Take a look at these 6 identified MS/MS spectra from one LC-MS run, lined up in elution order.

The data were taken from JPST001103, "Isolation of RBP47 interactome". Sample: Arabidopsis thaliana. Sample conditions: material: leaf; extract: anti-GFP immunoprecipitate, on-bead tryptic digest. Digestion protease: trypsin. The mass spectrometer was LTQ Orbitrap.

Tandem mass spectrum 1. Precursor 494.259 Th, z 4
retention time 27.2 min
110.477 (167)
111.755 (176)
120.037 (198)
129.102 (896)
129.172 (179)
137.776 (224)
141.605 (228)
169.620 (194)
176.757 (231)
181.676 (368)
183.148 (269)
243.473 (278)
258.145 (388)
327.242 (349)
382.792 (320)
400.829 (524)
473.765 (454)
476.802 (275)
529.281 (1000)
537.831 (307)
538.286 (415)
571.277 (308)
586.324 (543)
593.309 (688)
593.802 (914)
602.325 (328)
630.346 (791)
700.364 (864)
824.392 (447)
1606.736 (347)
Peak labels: y9-H2O++ = 529.281, y10-NH3++ = 593.802, y1-H2O = 129.102, b7 = 700.364, y5 = 630.346, y10-H2O++ = 593.309, b6 = 586.324, y8++ = 473.765, y15++ = 824.392, y9++ = 538.286, y2-H2O = 258.145, b3 = 327.242, y10++ = 602.325
Best candidate: KVVGSDNAQESTKPKEEK
Confidence: probable, 90%
Could also be: nothing close
Chemical formula: C82H140N24O32
Explained intensity: 64%

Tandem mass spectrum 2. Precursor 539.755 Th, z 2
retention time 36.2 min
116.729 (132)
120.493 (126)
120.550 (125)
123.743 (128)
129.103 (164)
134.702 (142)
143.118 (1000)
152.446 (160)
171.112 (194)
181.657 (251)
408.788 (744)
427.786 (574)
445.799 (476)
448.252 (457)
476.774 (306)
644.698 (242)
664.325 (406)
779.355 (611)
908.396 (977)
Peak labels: a2 = 143.118, y8 = 908.396, y7 = 779.355, y4 = 448.252, y6 = 664.325, b2 = 171.112
Best candidate: GIEDSESSVR
Confidence: probable, 90%
Could also be: nothing close
Chemical formula: C42H71N13O20
Explained intensity: 51%

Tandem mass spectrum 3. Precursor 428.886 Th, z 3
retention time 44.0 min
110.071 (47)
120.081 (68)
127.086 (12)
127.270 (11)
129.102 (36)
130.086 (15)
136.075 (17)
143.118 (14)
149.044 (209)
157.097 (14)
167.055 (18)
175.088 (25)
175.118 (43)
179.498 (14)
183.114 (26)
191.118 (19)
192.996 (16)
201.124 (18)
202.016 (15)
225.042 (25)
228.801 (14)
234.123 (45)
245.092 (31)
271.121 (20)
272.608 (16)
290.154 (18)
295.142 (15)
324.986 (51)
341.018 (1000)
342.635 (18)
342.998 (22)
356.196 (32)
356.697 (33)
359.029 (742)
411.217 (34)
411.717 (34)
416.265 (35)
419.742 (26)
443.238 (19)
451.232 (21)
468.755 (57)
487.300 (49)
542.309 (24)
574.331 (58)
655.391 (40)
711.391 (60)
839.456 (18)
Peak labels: immonium F = 120.081, y7 = 711.391, y6 = 574.331, y9++ = 468.755, y5 = 487.300, immonium H = 110.071, a2 = 234.123, y1 = 175.118, y4 = 416.265, y8-NH3++ = 411.717, y8-H2O++ = 411.217, y7++ = 356.196, b2-NH3 = 245.092, y8 = 839.456
Best candidate: NFSPQHSAGLAR
Confidence: secure, 99%
Could also be: nothing close
Chemical formula: C55H85N19O17
Explained intensity: 19%

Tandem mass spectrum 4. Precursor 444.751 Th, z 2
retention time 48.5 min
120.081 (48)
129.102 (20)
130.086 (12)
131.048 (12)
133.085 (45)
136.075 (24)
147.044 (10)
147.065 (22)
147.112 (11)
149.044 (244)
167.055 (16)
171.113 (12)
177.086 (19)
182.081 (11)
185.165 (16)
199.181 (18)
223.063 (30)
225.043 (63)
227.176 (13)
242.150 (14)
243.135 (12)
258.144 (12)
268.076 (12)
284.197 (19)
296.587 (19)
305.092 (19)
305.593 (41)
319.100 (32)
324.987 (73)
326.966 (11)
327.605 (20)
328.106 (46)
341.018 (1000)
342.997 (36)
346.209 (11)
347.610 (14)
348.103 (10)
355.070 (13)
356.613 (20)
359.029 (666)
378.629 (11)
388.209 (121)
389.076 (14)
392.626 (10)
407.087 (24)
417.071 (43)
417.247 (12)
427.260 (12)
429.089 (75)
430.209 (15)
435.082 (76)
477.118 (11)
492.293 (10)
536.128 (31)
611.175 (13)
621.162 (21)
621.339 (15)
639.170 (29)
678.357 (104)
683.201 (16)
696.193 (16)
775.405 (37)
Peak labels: y8++ = 388.209, y7 = 678.357, immonium F = 120.081, y8 = 775.405, y1-H2O = 129.102, y6 = 621.339, y1-NH3 = 130.086, y4 = 417.247, y2-NH3 = 258.144, y3 = 346.209, y1 = 147.112
Best candidate: LPGGFAAQK
Confidence: probable, 90%
Could also be: nothing close
Chemical formula: C41H65N11O11
Explained intensity: 12%

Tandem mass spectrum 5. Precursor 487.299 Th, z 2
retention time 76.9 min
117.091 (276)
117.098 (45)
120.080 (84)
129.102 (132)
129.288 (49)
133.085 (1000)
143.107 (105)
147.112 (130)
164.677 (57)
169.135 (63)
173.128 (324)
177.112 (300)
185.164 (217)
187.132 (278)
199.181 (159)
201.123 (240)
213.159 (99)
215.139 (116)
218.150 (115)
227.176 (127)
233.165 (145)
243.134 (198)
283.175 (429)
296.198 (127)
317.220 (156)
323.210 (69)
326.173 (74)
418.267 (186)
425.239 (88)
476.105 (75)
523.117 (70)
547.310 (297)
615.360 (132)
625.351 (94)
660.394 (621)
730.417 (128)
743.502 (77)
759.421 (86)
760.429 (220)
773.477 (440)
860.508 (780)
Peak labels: y8 = 860.508, y6 = 660.394, y7 = 773.477, a2 = 173.128, y5 = 547.310, b2 = 201.123, int LE = 243.134, y4 = 418.267, int IL-CO = 199.181, y3 = 317.220, y1-H2O = 129.102, y1 = 147.112, int IL = 227.176, b3-H2O = 296.198, int LE-CO = 215.139, y2 = 218.150
Best candidate: ISILETVAK
Confidence: secure, 99%
Could also be: nothing close
Chemical formula: C44H80N10O14
Explained intensity: 49%

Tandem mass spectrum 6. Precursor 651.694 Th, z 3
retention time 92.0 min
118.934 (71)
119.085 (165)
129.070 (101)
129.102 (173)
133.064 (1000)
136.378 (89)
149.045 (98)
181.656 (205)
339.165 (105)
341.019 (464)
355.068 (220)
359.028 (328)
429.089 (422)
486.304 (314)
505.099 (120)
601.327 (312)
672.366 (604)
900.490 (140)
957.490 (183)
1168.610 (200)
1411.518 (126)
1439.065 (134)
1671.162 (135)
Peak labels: y6 = 672.366, y4 = 486.304, y5 = 601.327, b12 = 1168.610, y9 = 957.490, y8 = 900.490
Best candidate: LKPLLSSDAAGDIADTPLR
Confidence: probable, 90%
Could also be: nothing close
Chemical formula: C85H145N23O29
Explained intensity: 31%